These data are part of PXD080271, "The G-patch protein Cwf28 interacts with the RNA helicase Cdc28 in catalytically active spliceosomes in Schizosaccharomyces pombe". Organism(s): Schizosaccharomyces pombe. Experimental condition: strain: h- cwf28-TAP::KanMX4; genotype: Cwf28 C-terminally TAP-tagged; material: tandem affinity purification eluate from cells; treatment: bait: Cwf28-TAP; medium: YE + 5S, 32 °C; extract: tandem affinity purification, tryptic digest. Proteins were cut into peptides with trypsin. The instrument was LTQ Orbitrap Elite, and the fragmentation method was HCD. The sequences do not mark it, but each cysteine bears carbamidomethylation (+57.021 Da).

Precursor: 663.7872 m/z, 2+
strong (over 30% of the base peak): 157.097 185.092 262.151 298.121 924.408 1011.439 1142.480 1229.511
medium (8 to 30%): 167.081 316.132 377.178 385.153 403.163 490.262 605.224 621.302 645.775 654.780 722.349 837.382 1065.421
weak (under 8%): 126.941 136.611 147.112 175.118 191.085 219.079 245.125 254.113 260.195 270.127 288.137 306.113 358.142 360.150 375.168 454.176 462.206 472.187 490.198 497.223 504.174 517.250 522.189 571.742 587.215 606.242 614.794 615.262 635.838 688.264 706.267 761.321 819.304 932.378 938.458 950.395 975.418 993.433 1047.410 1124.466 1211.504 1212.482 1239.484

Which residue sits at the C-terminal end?
Arginine, R.

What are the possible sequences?
PSMSSDTMIDSR
Confidence: 99%

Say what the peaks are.
* 1011.439 = y9
* 185.092 = b2
* 1229.511 = y11
* 262.151 = y2
* 1142.480 = y10
* 924.408 = y8
* 157.097 = a2
* 298.121 = b3-H2O
* 722.349 = y6
* 654.780 = precursor-H2O²⁺
* 1065.421 = b10
* 403.163 = b4
* 837.382 = y7
* 316.132 = b3
* 377.178 = y3
* 167.081 = b2-H2O
* 605.224 = b6
* 621.302 = y5
* 490.262 = y4
* 385.153 = b4-H2O
* 219.079 = internal-SM
* 472.187 = b5-H2O
* 191.085 = internal-SM-CO
* 950.395 = b9
* 1211.504 = y11-H2O
* 375.168 = a4
* 490.198 = b5
* 571.742 = y10²⁺
* 706.267 = b7
* 175.118 = y1
* 1212.482 = y11-NH3
* 1047.410 = b10-H2O
* 993.433 = y9-H2O
* 688.264 = b7-H2O
* 587.215 = b6-H2O
* 819.304 = b8-H2O
* 306.113 = internal-SMS
* 615.262 = y11²⁺
* 1124.466 = y10-H2O
* 288.137 = a3
* 497.223 = y9-H2O²⁺
* 932.378 = b9-H2O
* 245.125 = y2-NH3
* 360.150 = y3-NH3

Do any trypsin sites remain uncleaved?
None present.